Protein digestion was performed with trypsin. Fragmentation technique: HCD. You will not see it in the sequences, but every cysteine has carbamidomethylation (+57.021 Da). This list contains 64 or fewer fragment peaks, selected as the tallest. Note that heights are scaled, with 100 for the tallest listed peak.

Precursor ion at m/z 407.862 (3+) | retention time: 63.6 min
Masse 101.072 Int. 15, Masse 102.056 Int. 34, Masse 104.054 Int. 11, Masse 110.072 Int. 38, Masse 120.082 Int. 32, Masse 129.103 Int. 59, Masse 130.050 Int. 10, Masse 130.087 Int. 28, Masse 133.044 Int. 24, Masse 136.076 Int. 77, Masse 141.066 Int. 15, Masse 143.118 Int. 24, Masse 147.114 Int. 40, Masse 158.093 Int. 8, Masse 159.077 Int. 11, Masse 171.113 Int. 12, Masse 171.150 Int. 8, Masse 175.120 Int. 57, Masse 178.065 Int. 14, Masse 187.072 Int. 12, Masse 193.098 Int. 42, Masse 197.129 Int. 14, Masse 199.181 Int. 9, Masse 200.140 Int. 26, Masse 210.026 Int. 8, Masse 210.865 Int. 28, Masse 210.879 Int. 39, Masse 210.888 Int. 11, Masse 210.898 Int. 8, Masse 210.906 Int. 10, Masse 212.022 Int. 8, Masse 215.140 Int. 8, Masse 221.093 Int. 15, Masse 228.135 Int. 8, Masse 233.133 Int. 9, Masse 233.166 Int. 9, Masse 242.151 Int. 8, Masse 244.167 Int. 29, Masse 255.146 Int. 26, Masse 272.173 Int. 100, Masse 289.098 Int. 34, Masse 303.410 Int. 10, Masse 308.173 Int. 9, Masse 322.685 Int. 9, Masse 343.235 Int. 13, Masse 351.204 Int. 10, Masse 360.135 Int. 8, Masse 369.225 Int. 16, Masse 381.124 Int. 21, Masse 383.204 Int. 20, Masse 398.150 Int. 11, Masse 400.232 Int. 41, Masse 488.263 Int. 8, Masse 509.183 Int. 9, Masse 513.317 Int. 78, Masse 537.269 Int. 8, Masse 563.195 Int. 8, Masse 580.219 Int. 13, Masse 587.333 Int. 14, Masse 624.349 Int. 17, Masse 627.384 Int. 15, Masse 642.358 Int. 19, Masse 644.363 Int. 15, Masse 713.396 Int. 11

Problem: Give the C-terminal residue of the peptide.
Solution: Arginine, written R.

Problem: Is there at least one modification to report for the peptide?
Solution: Modifications to report: none.

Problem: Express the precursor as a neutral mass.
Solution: In daltons, 1220.564, from (m/z − 1.00728) × 3.

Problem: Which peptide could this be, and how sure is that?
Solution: GYCQAELQPR
Chance of being right: 0.99

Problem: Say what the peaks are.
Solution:
272.17	y2
513.32	y4
136.08	Y immonium
175.12	y1
193.10	a2
400.23	y3
102.06	E immonium
289.10	CQ internal
255.15	y2-NH3
133.04	C(cam) immonium
381.12	b3
383.20	y3-NH3
642.36	y5
624.35	y5-H2O
101.07	Q immonium
221.09	b2
580.22	b5
713.40	y6
509.18	b4
360.14	CQA internal
242.15	LQ internal
563.20	b5-NH3
158.09	y1-NH3

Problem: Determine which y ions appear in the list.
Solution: y1, y2, y3, y4, y5 and y6.

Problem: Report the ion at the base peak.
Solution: The annotation at m/z 272.173 is y2, which stands for the last 2 residues (PR), charge 1+.